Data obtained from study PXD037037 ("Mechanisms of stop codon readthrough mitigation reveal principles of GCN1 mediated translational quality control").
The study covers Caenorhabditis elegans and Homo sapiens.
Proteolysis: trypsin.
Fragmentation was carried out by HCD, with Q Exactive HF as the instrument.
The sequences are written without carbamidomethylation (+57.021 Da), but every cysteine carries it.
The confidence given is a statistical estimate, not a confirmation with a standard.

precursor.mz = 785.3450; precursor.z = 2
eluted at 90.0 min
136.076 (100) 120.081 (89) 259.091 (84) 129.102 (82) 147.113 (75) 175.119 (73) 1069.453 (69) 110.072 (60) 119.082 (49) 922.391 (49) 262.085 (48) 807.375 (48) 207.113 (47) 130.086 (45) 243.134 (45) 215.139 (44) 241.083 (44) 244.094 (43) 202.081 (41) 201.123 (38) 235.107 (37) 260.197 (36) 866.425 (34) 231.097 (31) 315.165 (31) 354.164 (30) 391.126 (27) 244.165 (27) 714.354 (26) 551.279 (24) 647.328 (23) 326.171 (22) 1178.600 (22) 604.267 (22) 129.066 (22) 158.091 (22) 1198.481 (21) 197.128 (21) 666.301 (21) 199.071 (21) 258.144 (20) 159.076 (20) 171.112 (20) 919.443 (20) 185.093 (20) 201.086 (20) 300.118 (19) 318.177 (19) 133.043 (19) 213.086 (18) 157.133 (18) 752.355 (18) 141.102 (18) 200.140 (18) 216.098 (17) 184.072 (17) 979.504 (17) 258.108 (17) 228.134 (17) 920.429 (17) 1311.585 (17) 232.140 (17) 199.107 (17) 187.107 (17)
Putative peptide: EELEFDCANSDLK - 0.99
PTMs: only the fixed ones | Chemical formula: C65H100N16O27S | Precursor mass error: +5.7 ppm | Matched intensity: 37% | Bond coverage: 8 of 12 | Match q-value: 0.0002 | Taxon: Caenorhabditis elegans | Precursor neutral mass: 1568.675 Da
Fragment assignments:
mz,ion
120.081,imm(F)
129.102,y1-H2O
130.086,y1-NH3
133.043,imm(C(cam))
147.113,y1
231.097,a2
241.083,b2-H2O
259.091,b2
260.197,y2
315.165,y6-H2O^2
354.164,b3-H2O
647.328,y6
807.375,y7
922.391,y8
1069.453,y9
1198.481,y10
1311.585,y11